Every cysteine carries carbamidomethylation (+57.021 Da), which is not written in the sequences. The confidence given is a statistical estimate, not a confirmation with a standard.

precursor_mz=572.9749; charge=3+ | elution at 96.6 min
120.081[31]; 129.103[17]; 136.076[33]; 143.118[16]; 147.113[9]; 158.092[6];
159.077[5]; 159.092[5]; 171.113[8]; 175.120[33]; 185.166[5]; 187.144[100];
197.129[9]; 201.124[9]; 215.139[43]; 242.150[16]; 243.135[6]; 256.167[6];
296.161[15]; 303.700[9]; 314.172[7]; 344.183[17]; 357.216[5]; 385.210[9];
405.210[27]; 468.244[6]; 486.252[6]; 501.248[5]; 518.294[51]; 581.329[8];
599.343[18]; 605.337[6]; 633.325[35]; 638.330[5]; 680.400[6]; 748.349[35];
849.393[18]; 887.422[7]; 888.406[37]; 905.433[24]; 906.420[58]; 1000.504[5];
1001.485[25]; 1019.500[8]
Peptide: TLEIAAVLGTN[Deamidated]DITER, 99%
PTMs: deamidation on N11
Mass error: +5.1 ppm
Explained intensity: 77%
Bonds covered: 11 of 15
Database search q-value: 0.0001
Species: Streptococcus mutans
Stretches of unproven order: T1-L2, I4-A6, T14-E15
Peak annotations:
- y1, 175.12
- y3, 405.21
- y4, 518.29
- y5, 633.33
- y6, 748.35
- y7, 849.39
- y8, 906.42
- y9, 1019.50
- b2, 215.14
- b3, 344.18
- b6, 599.34
- y1-NH3, 158.09
- y8-H2O, 888.41
- y9-H2O, 1001.49
- y9-H2O^2, 501.25
- b2-H2O, 197.13
- b6-H2O, 581.33
- b7-H2O, 680.40
- a2, 187.14
- int AV-CO, 143.12
- int GT, 159.08
- int AV, 171.11
- int AAV, 242.15
- int LE, 243.14
- int IAA, 256.17
- int EIA-H2O, 296.16
- int EIA, 314.17
- int EIAA, 385.21

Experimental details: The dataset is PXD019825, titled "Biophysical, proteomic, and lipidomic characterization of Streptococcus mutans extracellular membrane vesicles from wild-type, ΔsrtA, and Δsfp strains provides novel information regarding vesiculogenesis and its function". Biological source: Streptococcus mutans serotype C. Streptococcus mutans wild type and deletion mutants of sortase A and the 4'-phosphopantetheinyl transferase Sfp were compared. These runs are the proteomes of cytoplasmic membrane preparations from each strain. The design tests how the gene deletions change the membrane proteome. Sample details: material: cytoplasmic membrane; medium: Terleckyj defined medium; genotype: srtA deletion. Proteolysis: trypsin. The data come from Q Exactive HF.